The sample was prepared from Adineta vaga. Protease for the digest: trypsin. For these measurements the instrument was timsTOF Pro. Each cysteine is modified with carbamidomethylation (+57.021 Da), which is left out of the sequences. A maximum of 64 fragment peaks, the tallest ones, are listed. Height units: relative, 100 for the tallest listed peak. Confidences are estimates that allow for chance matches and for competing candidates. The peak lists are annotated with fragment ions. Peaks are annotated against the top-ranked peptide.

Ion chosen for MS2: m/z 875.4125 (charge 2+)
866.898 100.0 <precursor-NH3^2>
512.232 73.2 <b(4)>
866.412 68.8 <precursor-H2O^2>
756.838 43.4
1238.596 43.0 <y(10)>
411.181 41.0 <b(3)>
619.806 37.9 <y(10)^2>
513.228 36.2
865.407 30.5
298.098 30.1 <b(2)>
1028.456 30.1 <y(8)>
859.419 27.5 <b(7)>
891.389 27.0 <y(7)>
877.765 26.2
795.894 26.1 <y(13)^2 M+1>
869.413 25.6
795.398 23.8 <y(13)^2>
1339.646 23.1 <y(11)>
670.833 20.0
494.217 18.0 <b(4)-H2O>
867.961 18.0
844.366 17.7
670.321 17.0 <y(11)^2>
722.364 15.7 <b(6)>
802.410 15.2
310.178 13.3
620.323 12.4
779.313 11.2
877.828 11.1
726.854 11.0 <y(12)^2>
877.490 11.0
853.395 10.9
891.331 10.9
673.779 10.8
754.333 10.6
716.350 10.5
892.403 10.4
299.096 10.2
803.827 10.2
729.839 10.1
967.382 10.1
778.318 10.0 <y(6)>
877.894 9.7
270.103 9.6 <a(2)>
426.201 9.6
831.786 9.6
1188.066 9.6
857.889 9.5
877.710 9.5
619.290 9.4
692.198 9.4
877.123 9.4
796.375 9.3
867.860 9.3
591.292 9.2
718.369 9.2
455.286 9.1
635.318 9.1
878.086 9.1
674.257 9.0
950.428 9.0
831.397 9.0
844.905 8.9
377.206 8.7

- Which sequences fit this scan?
  CHLTPLHLCAQEDR [firm]